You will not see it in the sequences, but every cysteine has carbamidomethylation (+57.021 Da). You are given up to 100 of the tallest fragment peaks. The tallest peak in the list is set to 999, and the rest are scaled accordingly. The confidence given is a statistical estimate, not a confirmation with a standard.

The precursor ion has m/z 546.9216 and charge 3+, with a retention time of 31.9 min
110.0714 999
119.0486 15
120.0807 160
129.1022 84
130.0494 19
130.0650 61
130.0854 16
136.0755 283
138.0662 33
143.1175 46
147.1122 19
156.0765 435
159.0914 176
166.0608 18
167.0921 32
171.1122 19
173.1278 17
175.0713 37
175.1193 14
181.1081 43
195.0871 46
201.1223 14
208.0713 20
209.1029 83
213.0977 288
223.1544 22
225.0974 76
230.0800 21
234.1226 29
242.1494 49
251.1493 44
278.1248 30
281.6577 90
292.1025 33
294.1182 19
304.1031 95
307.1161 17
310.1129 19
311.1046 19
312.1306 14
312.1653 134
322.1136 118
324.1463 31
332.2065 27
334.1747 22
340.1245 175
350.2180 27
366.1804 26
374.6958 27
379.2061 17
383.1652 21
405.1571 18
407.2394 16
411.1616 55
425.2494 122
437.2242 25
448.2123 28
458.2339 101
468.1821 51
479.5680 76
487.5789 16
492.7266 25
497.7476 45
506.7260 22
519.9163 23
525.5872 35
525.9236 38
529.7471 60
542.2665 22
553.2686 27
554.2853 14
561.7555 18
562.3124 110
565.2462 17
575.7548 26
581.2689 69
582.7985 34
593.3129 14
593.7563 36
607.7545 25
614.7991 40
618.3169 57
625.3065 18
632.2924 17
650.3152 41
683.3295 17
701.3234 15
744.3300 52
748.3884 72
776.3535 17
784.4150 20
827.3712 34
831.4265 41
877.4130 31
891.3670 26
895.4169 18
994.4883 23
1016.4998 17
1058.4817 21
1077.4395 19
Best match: DSHAGLYM(ox)WHLVGH, probability 0.99
Modifications: oxidation on M8 | Theoretical neutral mass: 1637.7409 Da | Mass error: +1.3 ppm | Protein's organism: Homo sapiens | Neutral mass: 1637.743 Da
Interpreted peaks:
ion	m/z
H immonium	110.0714
Y immonium	136.0755
y1-H2O	138.0662
internal-GL-CO	143.1175
y1	156.0765
W immonium	159.0914
internal-GL	171.1122
a2	175.0713
internal-HA-CO	181.1081
y2-H2O	195.0871
internal-HA	209.1029
y2	213.0977
internal-HL-CO	223.1544
internal-SH	225.0974
internal-AGL	242.1494
internal-HL	251.1493
y5^2+	281.6577
internal-YM(ox)	311.1046
a3	312.1306
y3	312.1653
b3-H2O	322.1136
internal-WH	324.1463
internal-GLY	334.1747
b3	340.1245
internal-HLV	350.2180
y6^2+	374.6958
internal-HAGL	379.2061
a4	383.1652
y4-H2O	407.2394
b4	411.1616
y4	425.2494
y7^2+	448.2123
b5	468.1821
y12^3+	479.5680
y8-CH4SO^2+	497.7476
precursor-CH4SO^3+	525.5872
precursor-CH4SO^3+ 13C	525.9236
y8^2+	529.7471
a6	553.2686
y5	562.3124
b6	581.2689
y10-CH4SO^2+	582.7985
b10^2+	607.7545
y10^2+	614.7991
y11-CH4SO^2+	618.3169
y11^2+	650.3152
b7	744.3300
y6	748.3884
b8-CH4SO	827.3712
y7-CH4SO	831.4265
b8	891.3670
y7	895.4169
y8-CH4SO	994.4883
y8	1058.4817
b9	1077.4395

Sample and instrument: The sample derives from Homo sapiens. Sample details: material: urine; clinical group: healthy; extract: protein fraction (ultrafiltration retentate, digested); fraction: fraction 7-9; method: LC-MS/MS, Q Exactive. The experiment used HCD for fragmentation.